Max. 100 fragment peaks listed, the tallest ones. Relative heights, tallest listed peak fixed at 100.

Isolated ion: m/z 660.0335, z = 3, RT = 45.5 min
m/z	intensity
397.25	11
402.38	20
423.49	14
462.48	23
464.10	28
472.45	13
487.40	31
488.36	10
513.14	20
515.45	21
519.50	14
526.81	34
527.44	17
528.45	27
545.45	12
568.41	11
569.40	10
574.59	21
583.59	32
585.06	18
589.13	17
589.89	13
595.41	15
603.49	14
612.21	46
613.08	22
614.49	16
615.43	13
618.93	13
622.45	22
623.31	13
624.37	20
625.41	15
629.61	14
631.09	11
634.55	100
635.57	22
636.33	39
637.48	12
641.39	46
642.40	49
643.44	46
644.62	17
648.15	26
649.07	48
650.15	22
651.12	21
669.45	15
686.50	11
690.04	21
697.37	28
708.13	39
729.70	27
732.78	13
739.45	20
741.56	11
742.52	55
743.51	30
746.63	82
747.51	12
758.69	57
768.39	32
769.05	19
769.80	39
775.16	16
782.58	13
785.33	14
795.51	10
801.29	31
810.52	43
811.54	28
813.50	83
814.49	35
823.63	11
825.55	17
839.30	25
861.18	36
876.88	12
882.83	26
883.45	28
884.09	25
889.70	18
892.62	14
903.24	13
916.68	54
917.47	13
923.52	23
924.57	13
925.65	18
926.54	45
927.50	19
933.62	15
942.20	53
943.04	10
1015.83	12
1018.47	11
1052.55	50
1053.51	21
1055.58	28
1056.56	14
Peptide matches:
#1 GRPQEEILEIAVRPGWK, secure
Monoisotopic mass: 1977.0796 Da | Error: -0.5 ppm | Share of listed intensity explained: 40% | Protein: J domain-containing protein (CHLRE_10g420100v5, A0A2K3D945) | Protein positions: 197-213 | Species: Chlamydomonas reinhardtii | Order not fixed by the main ion series: G1-E5, P14-G15
Annotated peaks:
* 487.40 = y(4)+
* 643.44 = y(5)+
* 742.52 = y(6)+
* 813.50 = y(7)+
* 926.54 = y(8)+
* 464.10 = y(8)++
* 1055.58 = y(9)+
* 528.45 = y(9)++
* 585.06 = y(10)++
* 568.41 = b(5)+
* 697.37 = b(6)+
* 810.52 = b(7)+
* 923.52 = b(8)+
* 462.48 = b(8)++
* 1052.55 = b(9)+
* 526.81 = b(9)++
* 583.59 = b(10)++
* 618.93 = b(11)++
* 746.63 = b(13)++
* 823.63 = b(15)++
* 916.68 = b(16)++
* 641.39 = y(11)++ or y(16)+++
* 488.36 = y(4)+ 13C
* 644.62 = y(5)+ 13C
* 743.51 = y(6)+ 13C
* 811.54 = b(7)+ 13C
* 814.49 = y(7)+ 13C
* 924.57 = b(8)+ 13C
* 927.50 = y(8)+ 13C
* 1053.51 = b(9)+ 13C
* 1056.56 = y(9)+ 13C

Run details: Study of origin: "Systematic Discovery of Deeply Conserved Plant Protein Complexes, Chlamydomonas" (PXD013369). The sample material stems from Chlamydomonas reinhardtii. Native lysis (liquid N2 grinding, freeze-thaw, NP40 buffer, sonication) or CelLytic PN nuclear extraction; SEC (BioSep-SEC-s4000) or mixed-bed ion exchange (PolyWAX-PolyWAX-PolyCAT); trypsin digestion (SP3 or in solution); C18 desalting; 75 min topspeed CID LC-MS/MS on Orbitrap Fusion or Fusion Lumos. Experimental condition: run type: fraction series; material: whole cells; fraction: 50. Proteins were subjected to digestion with trypsin. Fragmented using CID. Expect fragment mass errors of up to 0.5 m/z.